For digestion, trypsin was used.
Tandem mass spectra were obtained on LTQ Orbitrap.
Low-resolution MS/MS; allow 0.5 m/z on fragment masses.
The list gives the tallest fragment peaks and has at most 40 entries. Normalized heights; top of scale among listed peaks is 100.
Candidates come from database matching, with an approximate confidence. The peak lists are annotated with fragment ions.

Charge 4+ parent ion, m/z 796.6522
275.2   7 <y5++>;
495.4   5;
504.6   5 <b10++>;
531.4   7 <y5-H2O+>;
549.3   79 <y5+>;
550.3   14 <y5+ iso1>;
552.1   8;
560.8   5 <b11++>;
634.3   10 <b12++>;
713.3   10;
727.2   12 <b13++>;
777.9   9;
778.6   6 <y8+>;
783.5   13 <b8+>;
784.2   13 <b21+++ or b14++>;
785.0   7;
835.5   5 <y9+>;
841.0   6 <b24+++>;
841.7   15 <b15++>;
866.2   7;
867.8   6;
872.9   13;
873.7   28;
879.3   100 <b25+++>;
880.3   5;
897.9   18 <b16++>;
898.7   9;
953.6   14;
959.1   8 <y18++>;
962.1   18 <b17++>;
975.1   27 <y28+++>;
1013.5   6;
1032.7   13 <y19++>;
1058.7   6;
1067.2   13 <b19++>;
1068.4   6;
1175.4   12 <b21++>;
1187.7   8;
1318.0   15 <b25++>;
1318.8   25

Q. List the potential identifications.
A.
1. FNGGGHVNHSIFWNNLKPISEGGGDPPHAK (confidence 99%)

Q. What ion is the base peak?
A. m/z 879.3 is assigned as b25+++, that is, the first 25 residues (FNGGGHVNHSIFWNNLKPISEGGGD), charge 3+.

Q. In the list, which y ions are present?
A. y5, y8, y9, y18, y19 and y28.